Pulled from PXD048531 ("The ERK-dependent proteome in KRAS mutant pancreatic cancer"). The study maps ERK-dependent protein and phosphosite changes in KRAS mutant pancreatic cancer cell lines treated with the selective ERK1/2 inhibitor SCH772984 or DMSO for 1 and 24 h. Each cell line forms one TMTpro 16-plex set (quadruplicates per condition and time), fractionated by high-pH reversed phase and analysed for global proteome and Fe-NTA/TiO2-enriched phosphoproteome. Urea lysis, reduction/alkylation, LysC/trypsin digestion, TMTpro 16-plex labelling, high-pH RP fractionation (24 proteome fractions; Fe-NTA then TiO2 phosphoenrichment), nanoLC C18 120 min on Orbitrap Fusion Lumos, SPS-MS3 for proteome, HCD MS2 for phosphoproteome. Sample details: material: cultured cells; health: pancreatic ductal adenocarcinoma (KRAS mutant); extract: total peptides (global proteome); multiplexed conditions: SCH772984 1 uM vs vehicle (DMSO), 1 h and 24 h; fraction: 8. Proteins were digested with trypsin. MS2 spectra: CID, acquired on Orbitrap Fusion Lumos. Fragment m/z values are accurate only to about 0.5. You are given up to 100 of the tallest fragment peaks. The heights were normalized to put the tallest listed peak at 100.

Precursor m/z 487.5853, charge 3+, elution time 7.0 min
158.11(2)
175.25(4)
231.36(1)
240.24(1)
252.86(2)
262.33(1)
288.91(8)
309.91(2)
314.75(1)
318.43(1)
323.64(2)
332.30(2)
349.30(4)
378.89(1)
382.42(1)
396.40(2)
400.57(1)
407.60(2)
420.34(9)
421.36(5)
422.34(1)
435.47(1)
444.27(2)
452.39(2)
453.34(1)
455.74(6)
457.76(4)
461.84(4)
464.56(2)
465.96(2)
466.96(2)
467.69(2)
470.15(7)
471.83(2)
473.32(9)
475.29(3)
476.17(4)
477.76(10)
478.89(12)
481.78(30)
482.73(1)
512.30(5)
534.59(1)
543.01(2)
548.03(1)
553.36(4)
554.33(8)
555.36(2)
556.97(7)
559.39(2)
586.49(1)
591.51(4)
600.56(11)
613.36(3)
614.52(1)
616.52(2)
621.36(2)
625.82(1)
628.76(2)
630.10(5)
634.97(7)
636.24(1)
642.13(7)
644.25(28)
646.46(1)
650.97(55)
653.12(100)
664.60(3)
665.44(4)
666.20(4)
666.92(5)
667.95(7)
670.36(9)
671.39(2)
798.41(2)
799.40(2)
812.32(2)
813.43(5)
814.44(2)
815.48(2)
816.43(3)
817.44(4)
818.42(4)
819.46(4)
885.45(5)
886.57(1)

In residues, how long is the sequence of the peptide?
A total of 10 residues.

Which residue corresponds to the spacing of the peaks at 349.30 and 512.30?
Taking the difference yields 163.00, in agreement with tyrosine (Y), residue mass 163.06.

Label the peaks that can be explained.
{"349.30": "y3", "512.30": "y4", "613.36": "y5", "670.36": "y6", "885.45": "y8", "288.91": "b2++", "475.29": "b6++", "556.97": "b7++", "600.56": "b8++", "644.25": "b9++", "559.39": "b2-NH3", "481.78": "prec-H2O+++", "614.52": "y5 isotope", "671.39": "y6 isotope", "886.57": "y8 isotope"}

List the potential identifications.
[+304.2071]-RDSQGTYSSR
Est. probability: 99%